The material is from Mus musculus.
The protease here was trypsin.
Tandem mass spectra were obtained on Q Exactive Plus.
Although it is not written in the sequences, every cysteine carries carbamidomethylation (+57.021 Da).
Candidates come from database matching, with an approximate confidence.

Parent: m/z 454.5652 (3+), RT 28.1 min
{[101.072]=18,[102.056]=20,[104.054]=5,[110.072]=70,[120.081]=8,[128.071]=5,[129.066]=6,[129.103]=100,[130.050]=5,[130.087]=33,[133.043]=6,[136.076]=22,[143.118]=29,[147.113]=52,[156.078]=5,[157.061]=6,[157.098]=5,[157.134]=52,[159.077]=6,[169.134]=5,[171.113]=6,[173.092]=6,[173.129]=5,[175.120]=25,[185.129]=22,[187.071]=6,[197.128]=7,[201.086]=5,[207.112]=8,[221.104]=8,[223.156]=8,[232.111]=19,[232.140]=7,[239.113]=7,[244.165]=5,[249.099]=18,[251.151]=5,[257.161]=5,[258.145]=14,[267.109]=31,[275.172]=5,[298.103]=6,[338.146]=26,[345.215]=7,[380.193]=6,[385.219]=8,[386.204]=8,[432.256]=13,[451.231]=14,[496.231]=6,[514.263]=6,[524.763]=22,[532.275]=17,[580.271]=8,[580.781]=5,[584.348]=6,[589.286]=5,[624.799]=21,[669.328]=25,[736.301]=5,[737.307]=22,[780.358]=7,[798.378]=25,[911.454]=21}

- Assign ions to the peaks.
  147.113 is y1, 275.172 is y2, 532.275 is y4, 669.328 is y5, 798.378 is y6, 911.454 is y7, 524.763 is y8++, 589.286 is y9++, 624.799 is y10++, 185.129 is b2, 451.231 is b4, 129.103 is y1-H2O, 130.087 is y1-NH3, 257.161 is y2-H2O, 258.145 is y2-NH3, 385.219 is y3-H2O, 386.204 is y3-NH3, 514.263 is y4-H2O, 780.358 is y6-H2O, 157.134 is a2, 173.092 is internal-AE-CO, 201.086 is internal-AE, 223.156 is internal-HI-CO, 239.113 is internal-EH-CO, 249.099 is internal-EH-H2O, 251.151 is internal-HI, 267.109 is internal-EH, 338.146 is internal-AEH, 380.193 is internal-EHI, 101.072 is imm(Q), 102.056 is imm(E), 110.072 is imm(H)

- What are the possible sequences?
  LAEHIEHEQQK (confidence 0.99)

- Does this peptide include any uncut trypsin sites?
  Count: 0.

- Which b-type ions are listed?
  b2 and b4.

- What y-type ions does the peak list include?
  y1, y2, y4, y5, y6, y7, y8, y9 and y10.